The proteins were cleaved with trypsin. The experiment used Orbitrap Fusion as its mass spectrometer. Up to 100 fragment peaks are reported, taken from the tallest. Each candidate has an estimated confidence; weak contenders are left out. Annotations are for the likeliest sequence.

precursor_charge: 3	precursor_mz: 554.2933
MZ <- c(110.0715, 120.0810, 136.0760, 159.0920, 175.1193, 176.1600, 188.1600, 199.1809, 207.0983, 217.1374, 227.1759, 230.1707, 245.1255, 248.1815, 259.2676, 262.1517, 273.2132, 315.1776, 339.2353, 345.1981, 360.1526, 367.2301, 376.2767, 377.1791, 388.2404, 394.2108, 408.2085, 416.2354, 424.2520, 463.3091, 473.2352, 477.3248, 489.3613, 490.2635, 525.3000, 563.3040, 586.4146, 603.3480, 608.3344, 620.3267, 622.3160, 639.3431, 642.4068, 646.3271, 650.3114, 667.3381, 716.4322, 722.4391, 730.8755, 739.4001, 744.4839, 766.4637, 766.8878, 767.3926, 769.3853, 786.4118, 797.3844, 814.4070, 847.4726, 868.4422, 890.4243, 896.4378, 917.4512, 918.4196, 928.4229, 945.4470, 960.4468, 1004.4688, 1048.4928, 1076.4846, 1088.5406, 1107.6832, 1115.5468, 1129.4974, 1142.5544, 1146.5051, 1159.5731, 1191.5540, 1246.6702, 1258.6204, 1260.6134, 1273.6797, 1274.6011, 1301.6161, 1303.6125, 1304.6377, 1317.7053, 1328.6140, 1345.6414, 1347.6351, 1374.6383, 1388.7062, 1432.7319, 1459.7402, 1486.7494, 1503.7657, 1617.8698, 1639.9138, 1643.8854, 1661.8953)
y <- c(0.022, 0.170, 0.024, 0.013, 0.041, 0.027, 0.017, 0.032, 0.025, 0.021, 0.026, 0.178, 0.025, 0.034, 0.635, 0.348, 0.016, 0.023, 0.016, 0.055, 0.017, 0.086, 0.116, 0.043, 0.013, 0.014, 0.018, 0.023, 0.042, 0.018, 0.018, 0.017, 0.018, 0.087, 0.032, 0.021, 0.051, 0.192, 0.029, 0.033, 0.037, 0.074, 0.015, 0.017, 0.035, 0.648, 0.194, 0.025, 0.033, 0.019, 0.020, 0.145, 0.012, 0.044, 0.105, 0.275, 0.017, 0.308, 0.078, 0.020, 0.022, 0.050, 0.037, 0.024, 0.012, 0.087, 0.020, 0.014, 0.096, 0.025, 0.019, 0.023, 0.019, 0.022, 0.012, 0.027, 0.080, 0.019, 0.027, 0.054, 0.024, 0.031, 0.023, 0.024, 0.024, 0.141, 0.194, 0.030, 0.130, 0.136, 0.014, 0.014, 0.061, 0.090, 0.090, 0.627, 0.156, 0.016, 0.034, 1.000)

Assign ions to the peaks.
[(175.1193, "y1 +R"), (262.1517, "y2 +S"), (377.1791, "y3 +D"), (490.2635, "y4 +L"), (603.3480, "y5 +L"), (716.4322, "y6 +I"), (847.4726, "y7 +M"), (367.2301, "b1 +[TMT6plex]-H"), (424.2520, "b2 +G"), (667.3381, "b4 +EN"), (814.4070, "b5 +F"), (945.4470, "b6 +M"), (1486.7494, "b11"), (245.1255, "y2-NH3"), (360.1526, "y3-NH3"), (650.3114, "b4-NH3"), (797.3844, "b5-NH3"), (928.4229, "b6-NH3"), (339.2353, "a1"), (525.3000, "a3"), (639.3431, "a4"), (786.4118, "a5"), (917.4512, "a6"), (110.0715, "Imm-H"), (120.0810, "Imm-F"), (230.1707, "tag ion")]

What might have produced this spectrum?
[TMT6plex]-HGENFMILLDSR
Assignment confidence: very strong, 99%

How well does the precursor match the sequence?
Calc. m/z 554.2941, error -1.5 ppm.